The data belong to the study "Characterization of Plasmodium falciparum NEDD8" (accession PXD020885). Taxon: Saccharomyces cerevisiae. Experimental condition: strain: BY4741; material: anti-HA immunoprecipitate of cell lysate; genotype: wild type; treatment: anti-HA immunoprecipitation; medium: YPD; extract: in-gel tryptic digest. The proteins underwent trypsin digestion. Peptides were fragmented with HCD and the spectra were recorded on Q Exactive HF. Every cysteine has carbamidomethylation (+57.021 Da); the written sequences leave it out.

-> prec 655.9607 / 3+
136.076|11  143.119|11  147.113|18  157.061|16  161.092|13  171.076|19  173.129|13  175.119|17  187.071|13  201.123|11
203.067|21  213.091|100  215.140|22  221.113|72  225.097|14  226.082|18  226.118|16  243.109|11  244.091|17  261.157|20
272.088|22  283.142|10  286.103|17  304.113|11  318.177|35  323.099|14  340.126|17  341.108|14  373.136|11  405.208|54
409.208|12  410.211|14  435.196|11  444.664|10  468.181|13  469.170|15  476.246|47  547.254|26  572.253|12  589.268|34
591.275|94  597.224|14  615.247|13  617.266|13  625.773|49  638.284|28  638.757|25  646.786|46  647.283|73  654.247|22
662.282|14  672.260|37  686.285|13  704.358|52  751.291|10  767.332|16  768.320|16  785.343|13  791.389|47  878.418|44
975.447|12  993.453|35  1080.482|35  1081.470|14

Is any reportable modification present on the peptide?
Modifications to report: none.

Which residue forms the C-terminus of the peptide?
Lysine, i.e. K.

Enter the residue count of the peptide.
Number of residues: 19.

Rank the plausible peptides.
QNNEEGLTSDSSLDASGNK
Probability correct: 99%

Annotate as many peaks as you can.
  591.275 y6
  405.208 y4
  704.358 y7
  476.246 y5
  791.389 y8
  878.418 y9
  672.260 b6
  1080.482 y11
  993.453 y10
  318.177 y3
  654.247 b6-H2O
  215.140 int LT
  203.067 int SD
  261.157 y2
  147.113 y1
  226.082 b2-NH3
  286.103 int TSD-H2O
  340.126 b3-NH3
  244.091 int NE
  767.332 b7-H2O
  768.320 b7-NH3
  469.170 b4-NH3
  597.224 b5-H2O
  225.097 b2-H2O
  468.181 b4-H2O
  785.343 b7
  187.071 int EG
  173.129 int SL-CO
  975.447 y10-H2O
  243.109 b2
  304.113 int TSD
  373.136 int NEE
  201.123 int SL

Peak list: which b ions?
b2, b6 and b7.

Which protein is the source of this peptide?
Protein PSP2 (PSP2, P50109), residues 483 to 501.

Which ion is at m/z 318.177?
For m/z 318.177, the assignment is y3: the last 3 residues (GNK), charge 1+.